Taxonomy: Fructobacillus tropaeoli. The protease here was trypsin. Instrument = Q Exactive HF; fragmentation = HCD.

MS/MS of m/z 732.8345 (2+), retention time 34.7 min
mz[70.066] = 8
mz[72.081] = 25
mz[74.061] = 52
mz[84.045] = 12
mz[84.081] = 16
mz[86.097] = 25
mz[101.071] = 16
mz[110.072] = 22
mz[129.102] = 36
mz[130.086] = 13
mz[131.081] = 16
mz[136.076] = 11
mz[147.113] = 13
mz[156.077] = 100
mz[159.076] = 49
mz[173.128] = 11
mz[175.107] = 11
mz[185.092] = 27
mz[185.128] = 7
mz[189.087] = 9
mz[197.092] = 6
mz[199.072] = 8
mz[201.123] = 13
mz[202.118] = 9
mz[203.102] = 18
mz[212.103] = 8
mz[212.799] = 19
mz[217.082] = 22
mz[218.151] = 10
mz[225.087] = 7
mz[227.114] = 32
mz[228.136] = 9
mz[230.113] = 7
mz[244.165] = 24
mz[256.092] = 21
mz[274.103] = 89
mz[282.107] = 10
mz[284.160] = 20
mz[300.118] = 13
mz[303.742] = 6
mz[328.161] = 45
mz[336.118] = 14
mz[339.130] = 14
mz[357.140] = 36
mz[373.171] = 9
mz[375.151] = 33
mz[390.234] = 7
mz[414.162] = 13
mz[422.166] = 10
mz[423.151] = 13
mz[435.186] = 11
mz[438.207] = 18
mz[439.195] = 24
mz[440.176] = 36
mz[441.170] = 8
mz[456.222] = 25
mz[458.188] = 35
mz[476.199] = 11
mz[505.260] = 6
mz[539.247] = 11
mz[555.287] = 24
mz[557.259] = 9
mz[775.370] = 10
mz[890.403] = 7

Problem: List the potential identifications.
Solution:
  TGDTTVDGYVQTAH - 99%

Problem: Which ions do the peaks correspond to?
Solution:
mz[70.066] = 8 unknown
mz[72.081] = 25 imm. V
mz[74.061] = 52 a1
mz[84.045] = 12 imm. Q-NH3
mz[84.081] = 16 unknown
mz[86.097] = 25 unknown
mz[101.071] = 16 imm. Q
mz[110.072] = 22 imm. H
mz[129.102] = 36 unknown
mz[130.086] = 13 unknown
mz[131.081] = 16 a2
mz[136.076] = 11 imm. Y
mz[147.113] = 13 unknown
mz[156.077] = 100 y1
mz[159.076] = 49 b2
mz[173.128] = 11 internal TV-CO
mz[175.107] = 11 internal TT-CO
mz[185.092] = 27 internal TT-H2O
mz[185.128] = 7 unknown
mz[189.087] = 9 internal DT-CO
mz[197.092] = 6 unknown
mz[199.072] = 8 internal DT-H2O
mz[201.123] = 13 internal TV
mz[202.118] = 9 internal QT-CO
mz[203.102] = 18 internal TT
mz[212.103] = 8 internal QT-H2O
mz[212.799] = 19 unknown
mz[217.082] = 22 internal DT
mz[218.151] = 10 unknown
mz[225.087] = 7 unknown
mz[227.114] = 32 y2
mz[228.136] = 9 internal VQ
mz[230.113] = 7 internal QT
mz[244.165] = 24 unknown
mz[256.092] = 21 b3-H2O
mz[274.103] = 89 b3
mz[282.107] = 10 unknown
mz[284.160] = 20 unknown
mz[300.118] = 13 unknown
mz[303.742] = 6 unknown
mz[328.161] = 45 y3
mz[336.118] = 14 internal DGY
mz[339.130] = 14 unknown
mz[357.140] = 36 b4-H2O
mz[373.171] = 9 internal TVDG
mz[375.151] = 33 b4
mz[390.234] = 7 unknown
mz[414.162] = 13 unknown
mz[422.166] = 10 unknown
mz[423.151] = 13 unknown
mz[435.186] = 11 internal VDGY
mz[438.207] = 18 y4-H2O
mz[439.195] = 24 y4-NH3
mz[440.176] = 36 unknown
mz[441.170] = 8 unknown
mz[456.222] = 25 y4
mz[458.188] = 35 b5-H2O
mz[476.199] = 11 b5
mz[505.260] = 6 unknown
mz[539.247] = 11 unknown
mz[555.287] = 24 y5
mz[557.259] = 9 b6-H2O
mz[775.370] = 10 y7
mz[890.403] = 7 y8